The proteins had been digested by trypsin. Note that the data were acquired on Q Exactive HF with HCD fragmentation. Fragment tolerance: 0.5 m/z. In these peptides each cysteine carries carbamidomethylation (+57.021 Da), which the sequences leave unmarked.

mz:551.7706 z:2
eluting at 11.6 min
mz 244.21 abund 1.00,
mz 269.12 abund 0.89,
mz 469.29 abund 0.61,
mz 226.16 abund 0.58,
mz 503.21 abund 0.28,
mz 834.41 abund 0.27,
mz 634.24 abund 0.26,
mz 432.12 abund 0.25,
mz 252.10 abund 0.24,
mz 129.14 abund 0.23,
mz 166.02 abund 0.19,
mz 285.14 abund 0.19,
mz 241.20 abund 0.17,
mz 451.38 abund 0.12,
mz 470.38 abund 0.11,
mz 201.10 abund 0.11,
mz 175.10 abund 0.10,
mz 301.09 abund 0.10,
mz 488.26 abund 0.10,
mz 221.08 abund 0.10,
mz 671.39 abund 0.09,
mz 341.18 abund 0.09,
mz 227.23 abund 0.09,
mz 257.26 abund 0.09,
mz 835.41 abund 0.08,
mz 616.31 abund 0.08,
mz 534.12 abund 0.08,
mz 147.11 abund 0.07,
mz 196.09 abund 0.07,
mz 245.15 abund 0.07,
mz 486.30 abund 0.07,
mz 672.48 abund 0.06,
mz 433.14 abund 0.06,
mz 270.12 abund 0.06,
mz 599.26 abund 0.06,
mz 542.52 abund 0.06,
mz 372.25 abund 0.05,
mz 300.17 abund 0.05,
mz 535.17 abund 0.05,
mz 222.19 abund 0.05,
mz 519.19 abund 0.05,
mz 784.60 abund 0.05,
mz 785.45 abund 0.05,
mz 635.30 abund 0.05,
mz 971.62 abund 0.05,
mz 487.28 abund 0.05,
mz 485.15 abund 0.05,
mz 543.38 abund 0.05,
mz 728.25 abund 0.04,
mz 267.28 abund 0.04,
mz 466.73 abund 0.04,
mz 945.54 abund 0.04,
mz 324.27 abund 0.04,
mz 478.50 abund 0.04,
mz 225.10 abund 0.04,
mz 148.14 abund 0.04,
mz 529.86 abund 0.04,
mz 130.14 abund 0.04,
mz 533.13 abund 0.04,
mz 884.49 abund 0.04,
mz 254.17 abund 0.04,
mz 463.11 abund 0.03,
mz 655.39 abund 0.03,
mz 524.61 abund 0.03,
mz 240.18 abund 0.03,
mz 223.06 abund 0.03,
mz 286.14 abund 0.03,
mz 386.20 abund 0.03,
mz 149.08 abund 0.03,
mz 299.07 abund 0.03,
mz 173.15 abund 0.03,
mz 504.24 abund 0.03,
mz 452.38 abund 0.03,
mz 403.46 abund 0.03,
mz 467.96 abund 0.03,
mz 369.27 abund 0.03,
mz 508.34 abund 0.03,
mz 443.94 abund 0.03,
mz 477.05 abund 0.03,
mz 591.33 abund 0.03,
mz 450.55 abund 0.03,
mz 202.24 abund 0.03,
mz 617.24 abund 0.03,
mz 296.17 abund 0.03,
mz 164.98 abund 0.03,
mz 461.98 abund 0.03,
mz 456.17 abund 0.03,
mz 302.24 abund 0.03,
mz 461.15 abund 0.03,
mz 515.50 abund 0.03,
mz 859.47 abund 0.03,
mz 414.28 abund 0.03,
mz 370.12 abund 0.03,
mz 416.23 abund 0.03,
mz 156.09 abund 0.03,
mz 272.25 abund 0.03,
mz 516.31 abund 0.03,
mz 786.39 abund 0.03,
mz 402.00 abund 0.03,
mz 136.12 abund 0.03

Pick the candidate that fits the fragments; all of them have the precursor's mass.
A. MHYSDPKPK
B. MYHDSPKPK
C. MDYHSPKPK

Which one? A, MHYSDPKPK. The b and y ion matches total 14 for A, 11 for B and 9 for C.

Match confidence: 99%
Peak annotations:
147.11	y1 +K
244.21	y2 +P
372.25	y3 +K
469.29	y4 +P
671.39	y6 +SD
834.41	y7 +Y
269.12	b2 +MH
432.12	b3 +Y
519.19	b4 +S
634.24	b5 +D
859.47	b7 +PK
129.14	y1-H2O
226.16	y2-H2O
252.10	b2-NH3
616.31	b5-H2O
241.20	a2
136.12	imm(Y)
433.14	b3 isotope
470.38	y4 isotope
617.24	b5-H2O isotope
635.30	b5 isotope
835.41	y7 isotope